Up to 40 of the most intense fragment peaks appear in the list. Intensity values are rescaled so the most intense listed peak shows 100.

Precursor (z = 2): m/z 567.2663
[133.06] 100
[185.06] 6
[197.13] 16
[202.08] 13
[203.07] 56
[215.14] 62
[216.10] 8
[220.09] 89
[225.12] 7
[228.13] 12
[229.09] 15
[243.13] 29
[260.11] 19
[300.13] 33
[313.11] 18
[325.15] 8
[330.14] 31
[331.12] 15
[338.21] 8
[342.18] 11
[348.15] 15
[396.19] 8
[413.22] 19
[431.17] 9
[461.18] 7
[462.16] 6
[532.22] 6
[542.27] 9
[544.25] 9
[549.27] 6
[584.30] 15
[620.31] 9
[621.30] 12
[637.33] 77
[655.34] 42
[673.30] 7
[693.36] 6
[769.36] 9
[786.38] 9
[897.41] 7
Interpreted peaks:
133.06 → y1
202.08 → y2-18
203.07 → y2-17
215.14 → a2
216.10 → int. QS
220.09 → y2
225.12 → b2-18
228.13 → int. LN
229.09 → int. NN
243.13 → b2
260.11 → int. MQ
300.13 → int. NNA
330.14 → y3-18
331.12 → y3-17
338.21 → b3-18
342.18 → int. LNN
348.15 → y3
413.22 → int. LNNA
431.17 → int. NNAM
461.18 → y4-18
462.16 → y4-17
532.22 → y5-18
584.30 → b5
637.33 → b6-18
655.34 → b6
769.36 → b7-17
786.38 → b7
Peptide matches:
1. EILNNAMQSN | 99%
Mods: none | Calculated monoisotopic mass: 1132.5183 Da | Precursor error: -0.2 ppm | Matched intensity: 86% | Backbone bonds with an ion: 6 of 9 | Measured neutral mass: 1132.518 Da

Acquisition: Species listed for the study: Spodoptera frugiperda and Trichoplusia ni. Sample details: strain: High Five; material: cells; extract: tryptic peptides, high pH reversed-phase prefractionated; method: MaxQuant Andromeda peak list, HCD FTMS. Protein cleavage by trypsin. The software merged each recognised isotope cluster into one peak at charge 1.